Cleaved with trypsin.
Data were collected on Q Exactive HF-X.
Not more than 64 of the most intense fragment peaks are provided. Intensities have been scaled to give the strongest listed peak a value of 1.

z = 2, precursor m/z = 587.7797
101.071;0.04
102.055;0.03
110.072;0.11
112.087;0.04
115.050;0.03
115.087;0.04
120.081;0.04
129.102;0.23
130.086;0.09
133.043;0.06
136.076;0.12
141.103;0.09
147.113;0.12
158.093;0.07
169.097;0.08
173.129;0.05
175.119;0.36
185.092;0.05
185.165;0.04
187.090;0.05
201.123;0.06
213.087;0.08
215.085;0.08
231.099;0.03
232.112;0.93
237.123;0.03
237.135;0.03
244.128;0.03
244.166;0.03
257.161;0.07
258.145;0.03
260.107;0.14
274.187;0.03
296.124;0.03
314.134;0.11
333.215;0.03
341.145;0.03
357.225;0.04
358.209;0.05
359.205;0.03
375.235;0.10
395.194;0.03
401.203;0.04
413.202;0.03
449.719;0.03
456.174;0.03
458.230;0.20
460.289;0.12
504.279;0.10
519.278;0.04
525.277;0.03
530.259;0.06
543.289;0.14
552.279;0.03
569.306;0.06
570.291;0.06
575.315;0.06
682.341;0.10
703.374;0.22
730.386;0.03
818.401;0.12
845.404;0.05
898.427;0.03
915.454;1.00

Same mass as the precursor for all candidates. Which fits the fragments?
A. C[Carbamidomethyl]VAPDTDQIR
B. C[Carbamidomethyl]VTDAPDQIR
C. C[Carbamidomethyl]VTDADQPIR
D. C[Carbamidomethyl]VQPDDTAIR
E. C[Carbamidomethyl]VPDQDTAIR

(E)

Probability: 0.99
Peak annotations:
| m/z | ion |
|---|---|
| 915.454 | y8 |
| 232.112 | a2 |
| 175.119 | y1 |
| 703.374 | y6 |
| 458.230 | y8^2 |
| 260.107 | b2 |
| 818.401 | y7 |
| 460.289 | y4 |
| 213.087 | internal PD |
| 158.093 | y1-NH3 |
| 133.043 | a1 |
| 575.315 | y5 |
| 185.092 | internal PD-CO |
| 101.071 | imm(Q) |
| 401.203 | internal DTAI |
| 112.087 | imm(R-NH3) |
| 898.427 | y8-NH3 |
| 341.145 | internal PDQ |
| 456.174 | internal PDQD |
| 449.719 | y8-NH3^2 |